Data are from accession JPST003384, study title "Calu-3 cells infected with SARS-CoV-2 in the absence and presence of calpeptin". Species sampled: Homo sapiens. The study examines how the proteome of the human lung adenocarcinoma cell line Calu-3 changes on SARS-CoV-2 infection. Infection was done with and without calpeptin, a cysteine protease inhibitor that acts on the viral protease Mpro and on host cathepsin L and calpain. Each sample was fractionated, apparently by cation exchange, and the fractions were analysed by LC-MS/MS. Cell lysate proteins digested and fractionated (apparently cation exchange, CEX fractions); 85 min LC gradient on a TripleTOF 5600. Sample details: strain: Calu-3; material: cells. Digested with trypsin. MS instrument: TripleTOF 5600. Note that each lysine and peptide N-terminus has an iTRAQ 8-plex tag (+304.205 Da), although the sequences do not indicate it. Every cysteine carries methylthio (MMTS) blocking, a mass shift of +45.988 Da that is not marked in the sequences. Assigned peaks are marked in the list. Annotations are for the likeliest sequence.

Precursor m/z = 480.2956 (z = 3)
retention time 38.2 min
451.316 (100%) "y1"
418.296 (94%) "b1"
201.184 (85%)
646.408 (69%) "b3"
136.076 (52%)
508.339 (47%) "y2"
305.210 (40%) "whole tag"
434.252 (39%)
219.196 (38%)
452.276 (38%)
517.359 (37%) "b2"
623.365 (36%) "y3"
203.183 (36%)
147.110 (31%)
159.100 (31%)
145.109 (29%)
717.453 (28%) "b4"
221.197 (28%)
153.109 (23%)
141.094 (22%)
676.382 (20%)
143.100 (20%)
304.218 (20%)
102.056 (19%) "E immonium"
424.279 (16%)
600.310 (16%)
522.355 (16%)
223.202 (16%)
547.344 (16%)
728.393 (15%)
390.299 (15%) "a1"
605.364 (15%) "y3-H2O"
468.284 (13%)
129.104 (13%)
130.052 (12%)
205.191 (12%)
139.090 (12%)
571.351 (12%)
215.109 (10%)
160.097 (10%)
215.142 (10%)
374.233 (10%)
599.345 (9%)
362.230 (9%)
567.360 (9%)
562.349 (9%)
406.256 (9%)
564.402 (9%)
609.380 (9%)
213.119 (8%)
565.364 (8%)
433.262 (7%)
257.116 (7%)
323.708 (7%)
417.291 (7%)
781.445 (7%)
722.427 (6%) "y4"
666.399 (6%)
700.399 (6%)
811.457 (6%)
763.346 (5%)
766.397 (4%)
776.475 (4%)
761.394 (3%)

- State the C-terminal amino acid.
  Residue: lysine (K).

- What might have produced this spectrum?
  #1 LVEAVDGK: high, 95%

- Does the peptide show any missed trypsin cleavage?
  Missed cleavages: none.

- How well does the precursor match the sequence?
  The calculated m/z is 480.2957, so the error is -0.2 ppm.

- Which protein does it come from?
  Procollagen galactosyltransferase 1 (COLGALT1, Q8NBJ5), residues 371 to 378 (shared; other genes: 1).